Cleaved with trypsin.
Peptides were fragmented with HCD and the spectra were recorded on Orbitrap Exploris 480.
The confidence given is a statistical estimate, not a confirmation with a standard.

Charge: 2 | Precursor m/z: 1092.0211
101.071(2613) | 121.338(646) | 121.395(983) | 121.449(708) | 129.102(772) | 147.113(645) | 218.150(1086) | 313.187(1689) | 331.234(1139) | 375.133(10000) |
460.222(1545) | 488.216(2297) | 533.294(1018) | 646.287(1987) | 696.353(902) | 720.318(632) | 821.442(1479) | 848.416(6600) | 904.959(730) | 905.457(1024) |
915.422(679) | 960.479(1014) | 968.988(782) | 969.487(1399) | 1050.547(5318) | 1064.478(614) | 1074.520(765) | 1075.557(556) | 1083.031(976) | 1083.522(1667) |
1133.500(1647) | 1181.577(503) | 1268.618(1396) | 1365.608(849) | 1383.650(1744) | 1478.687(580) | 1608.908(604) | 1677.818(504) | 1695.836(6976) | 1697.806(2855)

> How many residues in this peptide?
Its length is 20 residues.

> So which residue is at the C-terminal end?
Lysine, K.

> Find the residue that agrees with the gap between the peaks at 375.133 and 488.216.
The peaks are 113.083 apart, matching leucine or isoleucine (L/I) with residue mass 113.084.

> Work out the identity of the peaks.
{"y1": 147.113, "y2": 218.150, "y3": 331.234, "y5": 533.294, "y6": 696.353, "y10": 1050.547, "y11": 1181.577, "y12": 1268.618, "y13": 1383.650, "y16": 1695.836, "y16²⁺": 848.416, "y17²⁺": 904.959, "y18²⁺": 968.988, "b3": 375.133, "b4": 488.216, "b8": 915.422, "b10": 1133.500, "y1-H2O": 129.102, "y16-H2O": 1677.818, "y18-NH3²⁺": 960.479, "a4": 460.222, "PSK internal": 313.187, "PSKDSM internal": 646.287, "Q immonium": 101.071, "y17²⁺ 13C": 905.457, "y18²⁺ 13C": 969.487}

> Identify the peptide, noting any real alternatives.
MDQIPSKDSMPGSLYSDLAK - 99%

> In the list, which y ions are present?
y1, y2, y3, y5, y6, y10, y11, y12, y13, y16, y17 and y18.

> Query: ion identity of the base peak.
The identity of the m/z 375.133 peak is b3: the first 3 residues (MDQ), charge 1+.

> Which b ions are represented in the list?
b3, b4, b8 and b10.